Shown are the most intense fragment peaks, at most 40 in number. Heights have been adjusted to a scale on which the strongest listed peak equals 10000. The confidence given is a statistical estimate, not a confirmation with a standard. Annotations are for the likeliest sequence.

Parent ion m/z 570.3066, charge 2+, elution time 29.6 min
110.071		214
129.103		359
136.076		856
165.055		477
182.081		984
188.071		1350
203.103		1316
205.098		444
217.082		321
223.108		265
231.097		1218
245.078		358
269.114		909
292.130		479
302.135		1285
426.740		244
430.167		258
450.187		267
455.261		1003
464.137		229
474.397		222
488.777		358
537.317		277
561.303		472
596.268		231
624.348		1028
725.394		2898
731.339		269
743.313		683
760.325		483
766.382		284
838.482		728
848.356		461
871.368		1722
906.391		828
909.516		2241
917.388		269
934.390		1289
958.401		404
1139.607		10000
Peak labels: 182.081 -> y1; 537.317 -> y4; 624.348 -> y5; 725.394 -> y6; 838.482 -> y7; 909.516 -> y8; 455.261 -> y8(2+); 231.097 -> b2; 302.135 -> b3; 203.103 -> a2; 561.303 -> precursor-H2O(2+); 1139.607 -> precursor; 136.076 -> imm. Y
Sequences that fit:
- TEALTSAKRY (confidence 99%)
PTMs: none
Formula: C49H82N14O17
Bonds covered: 6 of 9
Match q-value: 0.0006
Precursor neutral mass: 1138.599 Da
Order not fixed by the main ion series: T1-E2, A7-R9

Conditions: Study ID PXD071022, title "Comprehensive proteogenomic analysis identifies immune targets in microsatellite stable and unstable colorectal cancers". Sample from Homo sapiens. Conditions of this sample: material: primary tumor tissue (large intestine); clinical group: colorectal adenocarcinoma; extract: HLA class I peptides (W6/32 immunoprecipitation). No digest: the peptides were measured without adding a protease. The mass spectrometer was Orbitrap Ascend.